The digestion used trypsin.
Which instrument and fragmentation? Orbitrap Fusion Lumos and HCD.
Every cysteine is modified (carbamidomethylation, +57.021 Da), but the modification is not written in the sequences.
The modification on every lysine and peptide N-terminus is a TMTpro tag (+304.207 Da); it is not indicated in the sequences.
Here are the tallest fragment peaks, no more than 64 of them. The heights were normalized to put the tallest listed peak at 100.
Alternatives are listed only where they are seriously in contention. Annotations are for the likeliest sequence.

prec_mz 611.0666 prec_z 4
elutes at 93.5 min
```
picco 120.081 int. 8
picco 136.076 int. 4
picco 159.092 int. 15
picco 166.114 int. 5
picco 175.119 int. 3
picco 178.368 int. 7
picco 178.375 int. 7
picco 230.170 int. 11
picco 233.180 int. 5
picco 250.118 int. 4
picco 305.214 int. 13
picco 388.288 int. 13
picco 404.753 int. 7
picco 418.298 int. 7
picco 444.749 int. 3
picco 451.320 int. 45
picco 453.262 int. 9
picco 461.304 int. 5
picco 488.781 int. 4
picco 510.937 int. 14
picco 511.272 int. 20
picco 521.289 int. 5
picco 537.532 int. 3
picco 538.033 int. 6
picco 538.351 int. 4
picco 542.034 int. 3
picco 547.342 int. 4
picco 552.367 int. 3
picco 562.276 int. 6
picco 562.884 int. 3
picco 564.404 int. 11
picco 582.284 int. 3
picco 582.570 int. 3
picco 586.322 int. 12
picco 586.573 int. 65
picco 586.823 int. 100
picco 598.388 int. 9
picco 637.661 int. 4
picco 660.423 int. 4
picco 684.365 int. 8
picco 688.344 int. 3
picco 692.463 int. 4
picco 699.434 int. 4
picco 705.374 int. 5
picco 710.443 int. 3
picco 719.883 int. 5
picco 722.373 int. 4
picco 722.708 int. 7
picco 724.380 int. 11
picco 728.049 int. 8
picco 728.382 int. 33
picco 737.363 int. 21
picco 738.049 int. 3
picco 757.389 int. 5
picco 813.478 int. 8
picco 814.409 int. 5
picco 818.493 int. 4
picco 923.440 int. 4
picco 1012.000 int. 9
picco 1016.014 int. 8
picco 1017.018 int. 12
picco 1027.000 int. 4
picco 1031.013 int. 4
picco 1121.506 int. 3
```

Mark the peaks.
451.320 y(1) | 598.388 y(2) | 699.434 y(3) | 813.478 y(4) | 684.365 y(9)(2+) | 719.883 y(10)(2+) | 418.298 b(1) | 453.262 b(5)-98(2+) | 488.781 b(6)-98(2+) | 586.573 prec-98(4+) | 120.081 imm F | 305.214 tag ion | 586.823 prec-98(4+) 13C

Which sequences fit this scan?
LFS[Phospho]RDAPGREDNTFK
Confidence: 0.99

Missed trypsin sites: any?
2, on the C-terminal side of R4 and R9.

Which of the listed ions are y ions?
y1, y2, y3, y4, y9 and y10.